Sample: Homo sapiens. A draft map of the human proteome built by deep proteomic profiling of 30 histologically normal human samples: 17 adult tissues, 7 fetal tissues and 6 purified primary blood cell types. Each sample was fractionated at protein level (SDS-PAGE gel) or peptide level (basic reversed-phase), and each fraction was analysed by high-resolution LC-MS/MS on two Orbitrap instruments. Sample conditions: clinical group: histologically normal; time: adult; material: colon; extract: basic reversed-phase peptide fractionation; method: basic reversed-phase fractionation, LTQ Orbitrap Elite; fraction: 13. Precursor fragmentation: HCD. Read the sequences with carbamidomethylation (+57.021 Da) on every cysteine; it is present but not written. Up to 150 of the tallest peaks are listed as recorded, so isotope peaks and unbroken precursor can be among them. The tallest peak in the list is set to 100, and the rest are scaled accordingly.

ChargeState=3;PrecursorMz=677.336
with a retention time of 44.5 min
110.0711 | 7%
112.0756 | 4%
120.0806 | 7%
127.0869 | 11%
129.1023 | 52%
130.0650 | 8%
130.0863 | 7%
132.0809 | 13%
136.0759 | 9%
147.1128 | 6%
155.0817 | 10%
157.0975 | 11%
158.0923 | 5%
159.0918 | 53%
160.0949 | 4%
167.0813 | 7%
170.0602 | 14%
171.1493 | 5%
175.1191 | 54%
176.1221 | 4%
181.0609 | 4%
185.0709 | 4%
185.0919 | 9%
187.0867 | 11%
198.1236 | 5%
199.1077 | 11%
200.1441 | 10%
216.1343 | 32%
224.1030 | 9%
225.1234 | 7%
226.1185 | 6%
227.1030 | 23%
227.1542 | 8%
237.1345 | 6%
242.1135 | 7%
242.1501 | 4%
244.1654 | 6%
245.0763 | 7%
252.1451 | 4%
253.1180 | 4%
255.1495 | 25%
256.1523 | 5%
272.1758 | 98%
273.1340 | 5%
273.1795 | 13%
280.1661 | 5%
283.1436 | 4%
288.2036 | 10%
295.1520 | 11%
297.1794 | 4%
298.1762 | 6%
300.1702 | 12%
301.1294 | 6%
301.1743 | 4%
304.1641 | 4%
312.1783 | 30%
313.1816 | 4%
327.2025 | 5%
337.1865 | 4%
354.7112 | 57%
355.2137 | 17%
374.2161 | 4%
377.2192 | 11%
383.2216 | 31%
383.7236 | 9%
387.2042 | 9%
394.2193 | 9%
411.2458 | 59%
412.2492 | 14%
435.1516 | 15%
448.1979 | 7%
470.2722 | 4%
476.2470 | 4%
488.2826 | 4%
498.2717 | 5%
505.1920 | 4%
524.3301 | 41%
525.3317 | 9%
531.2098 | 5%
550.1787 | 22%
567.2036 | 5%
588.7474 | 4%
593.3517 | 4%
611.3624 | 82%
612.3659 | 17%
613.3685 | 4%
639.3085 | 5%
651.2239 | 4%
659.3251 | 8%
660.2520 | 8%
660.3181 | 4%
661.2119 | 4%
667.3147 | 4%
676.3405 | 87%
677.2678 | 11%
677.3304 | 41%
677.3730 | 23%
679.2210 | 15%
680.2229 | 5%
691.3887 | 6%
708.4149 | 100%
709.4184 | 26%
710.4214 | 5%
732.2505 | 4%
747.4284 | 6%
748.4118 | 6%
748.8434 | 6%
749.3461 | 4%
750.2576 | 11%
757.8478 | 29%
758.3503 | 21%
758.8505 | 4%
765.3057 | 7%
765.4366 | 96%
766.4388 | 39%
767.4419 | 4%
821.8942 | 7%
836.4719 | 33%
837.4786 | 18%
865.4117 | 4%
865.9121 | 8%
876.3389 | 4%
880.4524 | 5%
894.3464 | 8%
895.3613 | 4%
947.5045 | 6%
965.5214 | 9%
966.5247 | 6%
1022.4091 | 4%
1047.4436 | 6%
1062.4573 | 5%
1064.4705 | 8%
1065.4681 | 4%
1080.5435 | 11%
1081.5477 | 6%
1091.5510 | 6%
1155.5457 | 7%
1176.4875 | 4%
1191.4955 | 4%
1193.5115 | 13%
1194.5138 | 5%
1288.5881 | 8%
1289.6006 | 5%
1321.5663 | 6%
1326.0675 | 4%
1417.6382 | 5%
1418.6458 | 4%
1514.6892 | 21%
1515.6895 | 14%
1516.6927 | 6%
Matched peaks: 175.1191 = y1 +R, 312.1783 = y2 +H, 411.2458 = y3 +V, 524.3301 = y4 +I, 611.3624 = y5 +S, 708.4149 = y6 +P, 354.7112 = y6++, 765.4366 = y7 +G, 383.2216 = y7++, 836.4719 = y8 +A, 965.5214 = y9 +E, 1080.5435 = y10 +D, 300.1702 = b2 +WI, 158.0923 = y1-NH3, 295.1520 = y2-NH3, 394.2193 = y3-NH3, 593.3517 = y5-H2O, 297.1794 = y5-H2O++, 691.3887 = y6-NH3, 747.4284 = y7-H2O, 748.4118 = y7-NH3, 374.2161 = y7-H2O++, 947.5045 = y9-H2O, 272.1758 = a2, 127.0869 = internal-GP-CO, 155.0817 = internal-GP, 157.0975 = internal-PS-CO, 167.0813 = internal-PS-H2O, 185.0919 = internal-PS, 224.1030 = internal-GPS-H2O, 226.1185 = internal-AGP, 237.1345 = internal-VH, 242.1135 = internal-GPS, 245.0763 = internal-DE, 280.1661 = internal-PSI-H2O, 298.1762 = internal-PSI, 110.0711 = imm H, 136.0759 = imm Y, 159.0918 = imm W, 160.0949 = imm W iso1, 176.1221 = y1 iso1, 273.1795 = a2 iso1, 301.1743 = b2 iso1, 313.1816 = y2 iso1, 355.2137 = y6++ iso1, 383.7236 = y7++ iso1, 412.2492 = y3 iso1, 525.3317 = y4 iso1, 612.3659 = y5 iso1, 613.3685 = y5 iso2, 709.4184 = y6 iso1, 710.4214 = y6 iso2, 766.4388 = y7 iso1, 767.4419 = y7 iso2, 837.4786 = y8 iso1, 966.5247 = y9 iso1, 1081.5477 = y10 iso1
Best candidate: WITKQ(+0.98)EYDEAGPSIVHR, probability 98%
Theoretical neutral mass: 2028.9905 Da | Backbone bonds with an ion: 11 of 16 | Protein match: Actin, alpha skeletal muscle (ACTA1, P68133) | Location: 358-374 | Measured neutral mass: 2028.986 Da